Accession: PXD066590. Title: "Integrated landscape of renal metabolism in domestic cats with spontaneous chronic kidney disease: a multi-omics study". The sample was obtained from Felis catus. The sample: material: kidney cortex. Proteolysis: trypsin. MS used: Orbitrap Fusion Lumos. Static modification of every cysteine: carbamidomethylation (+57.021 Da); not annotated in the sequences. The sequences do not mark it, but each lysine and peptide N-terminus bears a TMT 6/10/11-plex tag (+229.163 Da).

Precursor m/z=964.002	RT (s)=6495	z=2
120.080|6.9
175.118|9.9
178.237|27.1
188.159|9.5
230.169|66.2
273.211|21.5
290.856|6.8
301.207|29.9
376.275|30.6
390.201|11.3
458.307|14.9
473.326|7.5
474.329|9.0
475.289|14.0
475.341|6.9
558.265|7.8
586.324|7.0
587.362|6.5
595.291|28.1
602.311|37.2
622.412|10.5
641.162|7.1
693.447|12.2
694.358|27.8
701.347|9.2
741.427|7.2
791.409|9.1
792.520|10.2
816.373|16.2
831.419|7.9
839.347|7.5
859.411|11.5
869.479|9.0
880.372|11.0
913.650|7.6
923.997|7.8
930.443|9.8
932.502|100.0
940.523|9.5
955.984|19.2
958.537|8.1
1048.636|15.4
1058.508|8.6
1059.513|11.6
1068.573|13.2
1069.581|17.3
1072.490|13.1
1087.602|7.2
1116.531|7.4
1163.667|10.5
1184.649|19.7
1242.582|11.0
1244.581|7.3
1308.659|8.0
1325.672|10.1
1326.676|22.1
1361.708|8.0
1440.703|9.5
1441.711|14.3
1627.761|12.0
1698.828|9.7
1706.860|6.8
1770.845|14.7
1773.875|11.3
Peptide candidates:
- AWDQEAQGAGPELGLR, good, 90%
Calculated mass: 1925.9798 Da
Share of listed intensity explained: 32%
Bonds covered: 9 of 15
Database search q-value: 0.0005
From protein: Aldehyde dehydrogenase family 16 member A1 (ALDH16A1, A0ABI7Z9S8)
Residues: 774-789
Taxon: Felis catus
Precursor neutral mass: 1925.989 Da
Marked peaks:
175.118  y1
230.169  tag ion
273.211  a1
301.207  b1
458.307  y4
602.311  b3
741.427  y7
831.419  a5
859.411  b5
869.479  y9
930.443  b6
1058.508  b7
1068.573  y11
1069.581  y11 M+1
1308.659  y13-NH3
1325.672  y13
1440.703  y14
1441.711  y14 M+1
Probably mixed in: SYDVPPPPM[Oxidation]EPDHPFYSNISK (3+), giving y1 376.275, b3 595.291, b4 694.358, b5 791.409, y6 940.523, y7 1087.602, y8 1184.649